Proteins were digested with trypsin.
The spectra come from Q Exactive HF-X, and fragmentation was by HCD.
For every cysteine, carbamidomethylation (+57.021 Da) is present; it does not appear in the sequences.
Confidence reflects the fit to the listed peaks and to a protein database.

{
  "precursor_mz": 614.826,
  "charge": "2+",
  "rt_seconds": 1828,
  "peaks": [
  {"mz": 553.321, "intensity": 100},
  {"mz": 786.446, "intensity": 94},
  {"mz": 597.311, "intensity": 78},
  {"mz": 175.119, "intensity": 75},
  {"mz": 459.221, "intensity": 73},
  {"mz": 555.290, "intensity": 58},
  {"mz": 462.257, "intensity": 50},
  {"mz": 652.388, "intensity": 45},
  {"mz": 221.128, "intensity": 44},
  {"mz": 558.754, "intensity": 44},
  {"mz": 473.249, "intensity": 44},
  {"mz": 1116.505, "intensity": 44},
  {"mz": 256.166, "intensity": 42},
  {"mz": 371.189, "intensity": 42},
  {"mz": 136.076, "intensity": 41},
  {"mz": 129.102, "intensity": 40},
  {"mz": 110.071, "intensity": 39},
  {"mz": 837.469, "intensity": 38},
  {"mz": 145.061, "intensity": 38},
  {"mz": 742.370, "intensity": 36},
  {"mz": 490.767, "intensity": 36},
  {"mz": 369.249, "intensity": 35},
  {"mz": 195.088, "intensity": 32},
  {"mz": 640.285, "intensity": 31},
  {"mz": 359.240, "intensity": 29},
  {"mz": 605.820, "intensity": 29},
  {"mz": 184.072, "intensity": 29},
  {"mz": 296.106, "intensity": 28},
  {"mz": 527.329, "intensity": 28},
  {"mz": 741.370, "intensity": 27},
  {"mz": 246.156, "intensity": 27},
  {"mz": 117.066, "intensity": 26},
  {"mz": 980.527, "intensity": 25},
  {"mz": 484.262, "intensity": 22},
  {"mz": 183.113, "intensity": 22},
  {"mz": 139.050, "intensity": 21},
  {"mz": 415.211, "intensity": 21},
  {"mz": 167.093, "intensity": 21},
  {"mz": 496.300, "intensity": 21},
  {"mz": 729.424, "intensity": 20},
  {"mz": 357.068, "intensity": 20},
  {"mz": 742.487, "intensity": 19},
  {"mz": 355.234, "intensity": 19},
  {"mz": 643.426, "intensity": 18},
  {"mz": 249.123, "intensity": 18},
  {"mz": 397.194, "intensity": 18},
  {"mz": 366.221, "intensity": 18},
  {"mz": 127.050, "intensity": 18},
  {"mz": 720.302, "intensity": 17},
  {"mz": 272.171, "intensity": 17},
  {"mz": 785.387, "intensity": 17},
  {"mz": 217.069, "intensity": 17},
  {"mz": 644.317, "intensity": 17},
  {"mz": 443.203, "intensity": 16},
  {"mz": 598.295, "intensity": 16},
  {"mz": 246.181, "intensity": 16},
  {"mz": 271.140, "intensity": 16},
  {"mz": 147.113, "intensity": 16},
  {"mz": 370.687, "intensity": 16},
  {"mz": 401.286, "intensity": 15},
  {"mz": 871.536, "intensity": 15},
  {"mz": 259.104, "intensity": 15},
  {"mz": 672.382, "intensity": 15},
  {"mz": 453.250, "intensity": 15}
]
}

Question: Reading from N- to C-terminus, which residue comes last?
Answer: R, that is, arginine.

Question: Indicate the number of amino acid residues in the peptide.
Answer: A total of 12 residues.

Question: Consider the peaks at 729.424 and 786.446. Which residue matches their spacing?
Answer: Peak-to-peak difference 57.022; matches glycine (G), residue mass 57.021.

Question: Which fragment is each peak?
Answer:
110.071 immonium H
175.119 y1
221.128 a2
249.123 b2
256.166 AAI internal
359.240 y3
415.211 a4
443.203 b4
453.250 y9-H2O^2
462.257 y9^2
490.767 y10^2
527.329 y5
555.290 y11-H2O^2
605.820 precursor-H2O^2
729.424 y7
786.446 y8
980.527 y10

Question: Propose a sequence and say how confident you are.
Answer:
#1 TFGHGTTPAAIR (near certain)

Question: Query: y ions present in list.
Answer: y1, y3, y5, y7, y8, y9 and y10.

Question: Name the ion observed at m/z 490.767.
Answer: The peak at m/z 490.767 is y10^2: the last 10 residues (GHGTTPAAIR), charge 2+.

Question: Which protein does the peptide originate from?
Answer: DNA replication checkpoint mediator, MRC1 domain (A0A0F7SM66), residues 676 to 687.